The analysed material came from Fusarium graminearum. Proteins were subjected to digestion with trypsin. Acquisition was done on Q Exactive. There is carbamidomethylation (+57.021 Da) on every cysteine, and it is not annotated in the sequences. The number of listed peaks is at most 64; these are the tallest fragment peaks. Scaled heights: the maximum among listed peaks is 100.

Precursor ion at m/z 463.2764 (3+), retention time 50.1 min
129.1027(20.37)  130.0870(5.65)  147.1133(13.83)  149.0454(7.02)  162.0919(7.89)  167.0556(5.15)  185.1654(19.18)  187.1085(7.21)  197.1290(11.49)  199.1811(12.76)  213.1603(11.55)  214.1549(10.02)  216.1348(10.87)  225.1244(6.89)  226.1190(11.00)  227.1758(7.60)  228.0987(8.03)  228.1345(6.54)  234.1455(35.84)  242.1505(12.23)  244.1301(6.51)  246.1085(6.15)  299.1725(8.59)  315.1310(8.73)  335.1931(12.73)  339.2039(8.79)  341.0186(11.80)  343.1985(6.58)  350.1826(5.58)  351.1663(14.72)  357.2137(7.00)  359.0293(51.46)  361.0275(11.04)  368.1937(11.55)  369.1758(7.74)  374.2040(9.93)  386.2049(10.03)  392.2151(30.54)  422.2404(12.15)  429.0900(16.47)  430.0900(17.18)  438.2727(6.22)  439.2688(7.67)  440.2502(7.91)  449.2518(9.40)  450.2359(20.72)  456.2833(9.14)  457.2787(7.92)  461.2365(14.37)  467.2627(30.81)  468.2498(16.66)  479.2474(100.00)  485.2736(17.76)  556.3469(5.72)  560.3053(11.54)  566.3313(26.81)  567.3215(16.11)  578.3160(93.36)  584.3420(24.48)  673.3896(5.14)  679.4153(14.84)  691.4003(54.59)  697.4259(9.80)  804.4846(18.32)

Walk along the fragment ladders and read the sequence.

With m/z 463.2764 and charge 3+, the precursor has a neutral mass of 1386.807 Da.

Starting from water plus a proton (19.018), the y series reads from the C-terminus:
y1 147.1133: +128.0955 = K
y2 234.1455: +87.0322 = S
y3 335.1931: +101.0476 = T
y4 392.2151: +57.0220 = G
y5 479.2474: +87.0323 = S
y6 578.3160: +99.0686 = V
y7 691.4003: +113.0843 = L/I
y8 804.4846: +113.0843 = L/I
What remains between the final y ion and the whole peptide (MH+)? 583.33 = a gap of unknown composition

b ions read from the N-terminal end; the starting point is a proton (1.007):
b2 242.1505: +241.1432 = a gap that fits L/I + Q (order open)
b3 299.1725: +57.0220 = G
b4 386.2049: +87.0324 = S
b5 485.2736: +99.0687 = V
b6 584.3420: +99.0684 = V
b7 697.4259: +113.0839 = L/I

Combined: [241.1432]GSVVLLVSGTSK. These steps give only the mass of each gap. L = Leu or Ile.

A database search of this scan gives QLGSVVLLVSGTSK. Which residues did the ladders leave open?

The gap of 241.1432 is QL, calculated 241.143.
Total: 1386.808 Da calculated, 1386.807 Da from the precursor.

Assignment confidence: 99%
Ions assigned: 147.1133 = y1, 234.1455 = y2, 335.1931 = y3, 392.2151 = y4, 479.2474 = y5, 578.3160 = y6, 691.4003 = y7, 804.4846 = y8, 242.1505 = b2, 299.1725 = b3, 386.2049 = b4, 485.2736 = b5, 584.3420 = b6, 697.4259 = b7, 129.1027 = y1-H2O, 130.0870 = y1-NH3, 216.1348 = y2-H2O, 374.2040 = y4-H2O, 461.2365 = y5-H2O, 560.3053 = y6-H2O, 673.3896 = y7-H2O, 225.1244 = b2-NH3, 368.1937 = b4-H2O, 369.1758 = b4-NH3, 467.2627 = b5-H2O, 468.2498 = b5-NH3, 566.3313 = b6-H2O, 679.4153 = b7-H2O, 214.1549 = a2, 556.3469 = a6, 457.2787 = p-H2O+++, 185.1654 = VL-CO internal, 187.1085 = SV internal, 199.1811 = LL-CO internal, 213.1603 = VL internal, 226.1190 = GSV-H2O internal, 227.1758 = LL internal, 228.0987 = SGT-H2O internal, 244.1301 = GSV internal, 246.1085 = SGT internal, 343.1985 = GSVV internal, 357.2137 = LGSV internal